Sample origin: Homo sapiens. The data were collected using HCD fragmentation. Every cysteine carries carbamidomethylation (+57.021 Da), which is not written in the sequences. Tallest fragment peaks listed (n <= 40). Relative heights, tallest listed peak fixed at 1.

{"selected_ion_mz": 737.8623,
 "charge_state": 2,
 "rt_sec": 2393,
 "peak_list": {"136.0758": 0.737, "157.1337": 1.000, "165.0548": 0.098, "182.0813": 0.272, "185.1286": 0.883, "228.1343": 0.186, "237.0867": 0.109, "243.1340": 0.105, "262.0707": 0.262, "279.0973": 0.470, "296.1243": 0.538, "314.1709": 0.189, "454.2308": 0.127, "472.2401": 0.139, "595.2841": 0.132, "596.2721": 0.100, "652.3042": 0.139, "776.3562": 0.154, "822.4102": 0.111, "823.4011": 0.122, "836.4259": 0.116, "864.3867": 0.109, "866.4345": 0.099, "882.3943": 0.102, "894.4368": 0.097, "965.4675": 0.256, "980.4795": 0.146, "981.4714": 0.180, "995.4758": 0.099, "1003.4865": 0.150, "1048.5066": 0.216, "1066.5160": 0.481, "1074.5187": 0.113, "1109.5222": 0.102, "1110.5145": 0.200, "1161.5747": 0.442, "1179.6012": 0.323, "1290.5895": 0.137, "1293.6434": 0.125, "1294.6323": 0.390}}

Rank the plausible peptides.
ALESAVQHETLNY
Posterior probability: 0.99

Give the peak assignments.
182.0813 y1; 296.1243 y2; 776.3562 y6; 1003.4865 y8; 1074.5187 y9; 1290.5895 y11; 185.1286 b2; 314.1709 b3; 472.2401 b5; 836.4259 b8; 965.4675 b9; 1066.5160 b10; 1179.6012 b11; 1293.6434 b12; 279.0973 y2-NH3; 454.2308 b5-H2O; 1048.5066 b10-H2O; 157.1337 a2; 228.1343 internal VQ; 243.1340 internal LE; 136.0758 immonium Y

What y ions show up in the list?
y1, y2, y6, y8, y9 and y11.